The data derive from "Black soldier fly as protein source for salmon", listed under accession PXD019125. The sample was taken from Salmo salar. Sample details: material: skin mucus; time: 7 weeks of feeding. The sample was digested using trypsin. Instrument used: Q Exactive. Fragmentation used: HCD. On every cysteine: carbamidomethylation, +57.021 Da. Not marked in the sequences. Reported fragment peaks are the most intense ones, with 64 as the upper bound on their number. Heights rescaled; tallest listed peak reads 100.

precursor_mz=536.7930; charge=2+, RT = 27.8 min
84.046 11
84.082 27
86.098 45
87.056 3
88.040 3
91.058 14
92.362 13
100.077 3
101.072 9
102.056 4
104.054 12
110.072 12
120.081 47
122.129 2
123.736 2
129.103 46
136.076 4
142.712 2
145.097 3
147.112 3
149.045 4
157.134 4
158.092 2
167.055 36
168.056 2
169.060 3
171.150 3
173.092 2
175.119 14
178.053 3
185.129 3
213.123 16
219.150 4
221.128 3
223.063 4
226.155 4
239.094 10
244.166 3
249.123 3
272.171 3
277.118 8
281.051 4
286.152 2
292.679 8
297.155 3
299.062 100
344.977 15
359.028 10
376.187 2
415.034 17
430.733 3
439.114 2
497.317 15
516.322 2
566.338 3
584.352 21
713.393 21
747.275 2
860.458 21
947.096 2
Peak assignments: y1 +R (175.12) | y2 +P (272.17) | y4 +PK (497.32) | y5 +S (584.35) | y5^2 (292.68) | y6 +E (713.39) | y7 +F (860.46) | y7^2 (430.73) | b2 +(+42.01)-AV (213.12) | y1-17 (158.09) | y5-18 (566.34) | a2 (185.13) | VFE internal (376.19) | immonium E-18 (84.05) | immonium K-17 (84.08) | immonium E (102.06) | immonium F (120.08)
Plausible peptides:
#1 (+42.01)-AVFESPKPR [99%]
Modifications: acetylation on the N-terminus | Formula: C49H77N13O14 | Explained intensity: 34% | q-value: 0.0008 | From protein: Replication protein A 14 kDa subunit (RFA3, B9ENM2) | Species: Salmo salar | Measured neutral mass: 1071.571 Da | Residues the ladder does not order: A1-V2, P6-K7